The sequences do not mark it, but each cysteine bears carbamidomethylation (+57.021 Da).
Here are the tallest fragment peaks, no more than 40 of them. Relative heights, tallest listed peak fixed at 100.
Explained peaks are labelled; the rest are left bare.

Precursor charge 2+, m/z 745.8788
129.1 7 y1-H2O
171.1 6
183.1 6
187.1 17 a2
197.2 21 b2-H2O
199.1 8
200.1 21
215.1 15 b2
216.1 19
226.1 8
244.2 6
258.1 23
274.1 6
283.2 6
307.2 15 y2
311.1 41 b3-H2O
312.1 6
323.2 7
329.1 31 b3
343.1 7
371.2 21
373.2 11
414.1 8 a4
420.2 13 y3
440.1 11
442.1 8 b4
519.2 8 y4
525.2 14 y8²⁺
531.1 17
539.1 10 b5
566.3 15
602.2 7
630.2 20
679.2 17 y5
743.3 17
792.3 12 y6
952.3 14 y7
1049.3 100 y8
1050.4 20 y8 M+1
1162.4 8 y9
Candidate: ITNLPCICVLCK - 99%
Mass error: -1.7 ppm
Share of listed intensity explained: 61%
Backbone bonds with an ion: 9 of 11
Neutral mass: 1489.743 Da
Order not shown by the fragments: I1-T2, C11-K12

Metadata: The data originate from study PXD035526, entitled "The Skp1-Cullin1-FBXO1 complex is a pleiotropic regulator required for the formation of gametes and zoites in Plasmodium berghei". Sample organism: Plasmodium berghei anka. Recorded for this sample: strain: ANKA; extract: anti-HA co-immunoprecipitation. MS2 resolution: low (0.5 m/z tolerance).